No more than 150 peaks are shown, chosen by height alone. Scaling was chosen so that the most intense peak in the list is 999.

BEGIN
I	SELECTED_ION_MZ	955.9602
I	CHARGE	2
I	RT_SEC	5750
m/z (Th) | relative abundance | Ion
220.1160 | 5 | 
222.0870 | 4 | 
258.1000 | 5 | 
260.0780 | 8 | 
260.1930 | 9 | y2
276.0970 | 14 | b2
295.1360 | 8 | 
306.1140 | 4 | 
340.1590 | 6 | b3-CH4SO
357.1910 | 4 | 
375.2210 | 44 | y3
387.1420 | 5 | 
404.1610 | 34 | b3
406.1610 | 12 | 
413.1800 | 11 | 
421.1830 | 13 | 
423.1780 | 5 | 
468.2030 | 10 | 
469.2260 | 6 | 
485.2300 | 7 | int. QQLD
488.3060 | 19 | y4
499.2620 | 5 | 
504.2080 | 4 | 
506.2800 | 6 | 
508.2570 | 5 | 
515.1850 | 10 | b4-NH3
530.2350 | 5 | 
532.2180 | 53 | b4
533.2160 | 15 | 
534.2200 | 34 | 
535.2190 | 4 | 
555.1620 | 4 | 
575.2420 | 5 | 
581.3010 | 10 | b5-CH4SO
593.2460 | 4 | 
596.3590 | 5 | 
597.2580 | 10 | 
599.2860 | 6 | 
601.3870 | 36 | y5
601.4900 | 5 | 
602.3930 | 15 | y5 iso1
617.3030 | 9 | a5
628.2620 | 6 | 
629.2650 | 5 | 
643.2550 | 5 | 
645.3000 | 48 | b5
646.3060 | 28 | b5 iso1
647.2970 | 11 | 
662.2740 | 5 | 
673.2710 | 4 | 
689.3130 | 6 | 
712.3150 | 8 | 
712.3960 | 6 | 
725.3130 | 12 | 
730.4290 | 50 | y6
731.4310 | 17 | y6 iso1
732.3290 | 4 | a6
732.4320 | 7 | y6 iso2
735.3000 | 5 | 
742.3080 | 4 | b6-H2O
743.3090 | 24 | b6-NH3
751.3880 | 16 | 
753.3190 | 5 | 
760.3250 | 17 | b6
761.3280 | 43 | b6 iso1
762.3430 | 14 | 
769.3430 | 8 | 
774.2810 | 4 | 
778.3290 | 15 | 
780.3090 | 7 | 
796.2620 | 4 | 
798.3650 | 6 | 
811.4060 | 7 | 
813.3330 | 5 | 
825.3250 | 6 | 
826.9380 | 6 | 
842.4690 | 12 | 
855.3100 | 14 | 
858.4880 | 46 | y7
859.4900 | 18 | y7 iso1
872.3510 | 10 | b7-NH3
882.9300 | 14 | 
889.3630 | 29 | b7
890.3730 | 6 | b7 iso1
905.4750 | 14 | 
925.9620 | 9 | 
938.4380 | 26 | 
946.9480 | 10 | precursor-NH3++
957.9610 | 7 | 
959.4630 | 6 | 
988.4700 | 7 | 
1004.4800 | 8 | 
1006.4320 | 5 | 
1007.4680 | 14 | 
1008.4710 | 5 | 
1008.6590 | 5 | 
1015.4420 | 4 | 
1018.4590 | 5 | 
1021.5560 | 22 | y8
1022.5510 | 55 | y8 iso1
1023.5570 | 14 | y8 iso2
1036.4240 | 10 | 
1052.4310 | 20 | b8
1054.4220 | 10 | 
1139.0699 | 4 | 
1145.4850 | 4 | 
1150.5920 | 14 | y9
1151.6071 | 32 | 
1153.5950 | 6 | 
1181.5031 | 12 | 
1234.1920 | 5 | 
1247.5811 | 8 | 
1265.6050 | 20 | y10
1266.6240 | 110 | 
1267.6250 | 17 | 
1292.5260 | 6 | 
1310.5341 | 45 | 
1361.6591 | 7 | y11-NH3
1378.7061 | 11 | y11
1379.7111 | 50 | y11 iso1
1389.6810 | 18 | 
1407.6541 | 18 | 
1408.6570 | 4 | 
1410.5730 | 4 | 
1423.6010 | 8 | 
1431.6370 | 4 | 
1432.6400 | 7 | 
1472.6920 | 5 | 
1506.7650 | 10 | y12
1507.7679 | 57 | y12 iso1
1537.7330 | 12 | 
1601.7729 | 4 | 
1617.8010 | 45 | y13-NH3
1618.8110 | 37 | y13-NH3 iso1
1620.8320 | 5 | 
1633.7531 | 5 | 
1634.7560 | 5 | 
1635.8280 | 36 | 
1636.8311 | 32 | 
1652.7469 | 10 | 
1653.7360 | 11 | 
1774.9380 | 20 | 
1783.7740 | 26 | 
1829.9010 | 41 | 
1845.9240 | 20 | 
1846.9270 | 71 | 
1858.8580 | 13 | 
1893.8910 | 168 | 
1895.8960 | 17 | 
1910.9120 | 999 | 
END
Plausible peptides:
1) M[Oxidation]QQQLDEYQELLDIK via the M+1 peak 0.90
Modified residues: oxidation on M1 | Calculated monoisotopic mass: 1908.9139 Da | Explained intensity: 29% | Taxon: Homo sapiens

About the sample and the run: Taxon: Homo sapiens. Sample details: material: esophageal biopsy. Enzymatic digestion was performed using trypsin. What were the spectra measured on? timsTOF Pro 2.